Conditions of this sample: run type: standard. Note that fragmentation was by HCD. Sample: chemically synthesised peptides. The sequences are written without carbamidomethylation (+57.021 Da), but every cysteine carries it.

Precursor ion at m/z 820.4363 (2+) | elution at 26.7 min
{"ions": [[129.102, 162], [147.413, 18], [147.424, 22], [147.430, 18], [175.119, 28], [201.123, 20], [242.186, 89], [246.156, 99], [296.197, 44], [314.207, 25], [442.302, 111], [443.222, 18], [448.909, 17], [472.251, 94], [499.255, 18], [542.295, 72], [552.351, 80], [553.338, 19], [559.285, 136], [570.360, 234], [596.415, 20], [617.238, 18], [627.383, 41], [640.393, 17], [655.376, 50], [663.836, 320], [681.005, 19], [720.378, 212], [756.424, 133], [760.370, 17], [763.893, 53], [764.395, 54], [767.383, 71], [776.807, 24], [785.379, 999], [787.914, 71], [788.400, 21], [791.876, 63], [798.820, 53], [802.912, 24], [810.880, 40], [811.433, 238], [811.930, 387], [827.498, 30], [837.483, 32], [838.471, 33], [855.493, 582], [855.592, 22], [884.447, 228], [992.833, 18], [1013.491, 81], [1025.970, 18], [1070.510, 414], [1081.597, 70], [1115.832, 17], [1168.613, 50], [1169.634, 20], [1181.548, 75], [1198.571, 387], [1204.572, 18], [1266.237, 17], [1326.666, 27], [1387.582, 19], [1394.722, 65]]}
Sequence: LSLKQGEVPESPEAR - 0.99
Modified residues: none; Chemical formula: C70H118N20O25; Error: +0.2 ppm; Residues the ladder does not order: P9-E10, P12-E13
Fragment matches:
y1: 175.12
y2: 246.16
y4: 472.25
y5: 559.29
y7: 785.38
y8: 884.45
y9: 1013.49
y10: 1070.51
y11: 1198.57
y12: 1326.67
y12 2+: 663.84
y13 2+: 720.38
y14 2+: 763.89
b2: 201.12
b3: 314.21
b4: 442.30
b5: 570.36
b6: 627.38
b7: 756.42
b8: 855.49
b10: 1081.60
b11: 1168.61
b13: 1394.72
y11-NH3: 1181.55
b3-H2O: 296.20
b5-H2O: 552.35
b5-NH3: 553.34
b8-H2O: 837.48
b8-NH3: 838.47
a8: 827.50
precursor-H2O 2+: 811.43
precursor-NH3 2+: 811.93
int(LK): 242.19
int(KQGE): 443.22
y14 2+ M+1: 764.40